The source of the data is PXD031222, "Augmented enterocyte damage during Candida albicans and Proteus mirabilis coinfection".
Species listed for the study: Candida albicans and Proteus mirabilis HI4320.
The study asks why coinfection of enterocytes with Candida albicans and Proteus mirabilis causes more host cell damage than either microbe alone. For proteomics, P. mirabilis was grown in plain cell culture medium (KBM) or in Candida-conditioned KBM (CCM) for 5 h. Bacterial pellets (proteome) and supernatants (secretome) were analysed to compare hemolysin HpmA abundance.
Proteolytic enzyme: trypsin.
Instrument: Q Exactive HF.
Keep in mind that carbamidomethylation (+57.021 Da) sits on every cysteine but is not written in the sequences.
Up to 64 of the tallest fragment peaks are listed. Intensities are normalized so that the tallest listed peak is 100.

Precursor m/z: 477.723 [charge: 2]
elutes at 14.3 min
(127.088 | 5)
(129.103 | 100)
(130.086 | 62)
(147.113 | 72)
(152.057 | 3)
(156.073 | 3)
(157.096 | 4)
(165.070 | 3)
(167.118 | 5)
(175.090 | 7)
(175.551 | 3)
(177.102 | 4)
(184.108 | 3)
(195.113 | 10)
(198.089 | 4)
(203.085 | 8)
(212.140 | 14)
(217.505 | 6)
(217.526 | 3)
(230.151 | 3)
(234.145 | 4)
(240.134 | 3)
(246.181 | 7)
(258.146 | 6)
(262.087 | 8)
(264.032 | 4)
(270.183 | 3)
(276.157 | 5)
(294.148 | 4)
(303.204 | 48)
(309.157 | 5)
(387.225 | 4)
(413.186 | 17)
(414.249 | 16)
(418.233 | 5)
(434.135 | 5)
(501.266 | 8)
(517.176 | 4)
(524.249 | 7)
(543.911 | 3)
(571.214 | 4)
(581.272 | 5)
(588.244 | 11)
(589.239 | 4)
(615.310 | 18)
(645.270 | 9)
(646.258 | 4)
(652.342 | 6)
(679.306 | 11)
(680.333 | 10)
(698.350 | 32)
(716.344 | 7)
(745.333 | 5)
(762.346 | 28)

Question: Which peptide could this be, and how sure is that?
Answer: KM[Oxidation]NM[Oxidation]DGVK, very strong

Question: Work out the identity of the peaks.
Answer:
129.103  y1-H2O
130.086  y1-NH3
147.113  y1
212.140  b2-CH4SO
246.181  y2
303.204  y3
418.233  y4
434.135  int. NM[Oxidation]DG
501.266  y5-CH4SO
588.244  b5-CH4SO
615.310  y6-CH4SO
645.270  b6-CH4SO
679.306  y6
762.346  y7-CH4SO

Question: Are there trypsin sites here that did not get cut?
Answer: 1, namely after K1.

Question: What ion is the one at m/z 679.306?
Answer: The signal at m/z 679.306 is annotated y6: the last 6 residues (NMDGVK), charge 1+.

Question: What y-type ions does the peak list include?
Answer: y1, y2, y3, y4 and y6.

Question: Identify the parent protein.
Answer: Pyruvate dehydrogenase E1 component (aceE, B4F0Y8, Proteus mirabilis), residues 413 to 420.